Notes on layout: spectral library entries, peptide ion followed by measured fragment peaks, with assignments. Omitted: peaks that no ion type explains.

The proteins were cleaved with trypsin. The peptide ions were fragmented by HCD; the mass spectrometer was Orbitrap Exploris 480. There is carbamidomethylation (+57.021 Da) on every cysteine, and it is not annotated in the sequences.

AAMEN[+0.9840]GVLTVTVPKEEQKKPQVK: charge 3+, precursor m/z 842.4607
1062.11|100 y19++
104.05|70 immonium M
1126.64|57 y20++
926.55|57 y16++
870.01|38 y15++
129.10|32 y1-H2O
1338.78|32 y11
261.09|27 int(ME)
669.89|26 y11++
471.29|22 y4
143.08|22 b2
274.12|20 b3
1004.60|20 y18++
769.95|18 y13++
795.10|17 y21+++
115.09|17 a2
976.09|15 y17++
1192.15|15 y21++
1117.64|15 y20-H2O++
819.49|13 y14++
233.10|12 int(ME-CO)
403.17|10 b4
102.06|9 immonium E
1053.11|8 y19-H2O++
375.17|8 a4
674.27|7 b7
1538.89|7 y13
272.12|7 int(N[+0.9840]GV)
Match confidence: 0.99